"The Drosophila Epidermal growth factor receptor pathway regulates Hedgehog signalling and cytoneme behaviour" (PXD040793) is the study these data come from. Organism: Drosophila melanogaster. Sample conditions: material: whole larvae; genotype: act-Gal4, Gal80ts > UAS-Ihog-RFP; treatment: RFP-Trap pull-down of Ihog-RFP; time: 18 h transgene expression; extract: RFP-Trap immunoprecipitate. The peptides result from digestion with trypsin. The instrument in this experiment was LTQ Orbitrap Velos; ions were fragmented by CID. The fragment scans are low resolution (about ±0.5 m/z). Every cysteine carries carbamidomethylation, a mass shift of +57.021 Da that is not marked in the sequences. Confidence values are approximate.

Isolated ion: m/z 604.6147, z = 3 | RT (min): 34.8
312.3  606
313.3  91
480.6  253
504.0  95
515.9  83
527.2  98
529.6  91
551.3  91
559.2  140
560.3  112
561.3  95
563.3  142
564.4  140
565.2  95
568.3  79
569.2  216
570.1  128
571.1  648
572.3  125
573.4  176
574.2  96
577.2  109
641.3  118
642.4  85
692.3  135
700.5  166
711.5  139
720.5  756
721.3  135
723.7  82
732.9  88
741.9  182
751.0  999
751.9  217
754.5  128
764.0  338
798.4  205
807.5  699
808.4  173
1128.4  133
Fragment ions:
312.3 y2
571.1 y15+++ or y9++
641.3 y5
711.5 y12-H2O++
720.5 y12++
741.9 b14-H2O++
751.0 b14++
754.5 y6
764.0 y13++
807.5 y14++
Match: TPSSPSNSYHIDVDHR
Match probability: 0.90
Competing matches: none in contention
Mods: none
Molecular formula: C76H114N24O28
Mass error: -0.6 ppm
Share of listed intensity explained: 54%
Bond coverage: 6 of 15
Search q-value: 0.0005
Measured neutral mass: 1810.822 Da